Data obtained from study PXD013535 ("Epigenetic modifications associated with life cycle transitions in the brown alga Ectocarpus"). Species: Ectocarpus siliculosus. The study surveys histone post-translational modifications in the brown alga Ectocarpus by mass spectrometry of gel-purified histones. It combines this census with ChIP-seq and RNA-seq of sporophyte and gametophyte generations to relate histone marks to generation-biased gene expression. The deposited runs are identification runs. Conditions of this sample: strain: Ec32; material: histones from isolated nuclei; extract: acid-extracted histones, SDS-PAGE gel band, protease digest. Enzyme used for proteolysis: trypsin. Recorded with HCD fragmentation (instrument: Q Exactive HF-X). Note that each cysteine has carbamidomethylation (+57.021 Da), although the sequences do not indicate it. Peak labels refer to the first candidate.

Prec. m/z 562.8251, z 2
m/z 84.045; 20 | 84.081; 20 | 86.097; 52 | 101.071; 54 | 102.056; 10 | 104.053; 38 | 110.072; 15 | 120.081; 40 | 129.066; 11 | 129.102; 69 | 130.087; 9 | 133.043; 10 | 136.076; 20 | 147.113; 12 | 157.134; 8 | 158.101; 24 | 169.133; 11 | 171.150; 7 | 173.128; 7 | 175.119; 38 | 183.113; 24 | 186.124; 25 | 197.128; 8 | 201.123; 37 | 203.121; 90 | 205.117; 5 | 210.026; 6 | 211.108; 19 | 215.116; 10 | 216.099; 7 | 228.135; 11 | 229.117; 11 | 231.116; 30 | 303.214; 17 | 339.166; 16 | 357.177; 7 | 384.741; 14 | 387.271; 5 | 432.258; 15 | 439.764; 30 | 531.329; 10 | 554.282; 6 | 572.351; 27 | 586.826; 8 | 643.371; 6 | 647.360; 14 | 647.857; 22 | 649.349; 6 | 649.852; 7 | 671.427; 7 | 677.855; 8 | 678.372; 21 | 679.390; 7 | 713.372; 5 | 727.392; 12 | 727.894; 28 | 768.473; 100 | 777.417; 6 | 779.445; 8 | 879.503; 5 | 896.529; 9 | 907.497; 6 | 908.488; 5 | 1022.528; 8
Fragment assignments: y1 175.12, y3 387.27, y5 572.35, y7 768.47, y7++ 384.74, y8 896.53, b2 229.12, b3 357.18, y8-NH3 879.50, b2-H2O 211.11, b3-H2O 339.17, a1 102.06, a2 201.12, immonium E-H2O 84.05, immonium L/I 86.10, immonium Q 101.07
What it could be:
- EVQPVGQLVR (near certain, 99%)
Elemental formula: C49H85N15O15
Calculated monoisotopic mass: 1123.6350 Da
Mass error: +0.6 ppm
Matched intensity: 35%
Cleavages seen: 5 of 9
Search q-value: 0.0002
Neutral mass: 1123.636 Da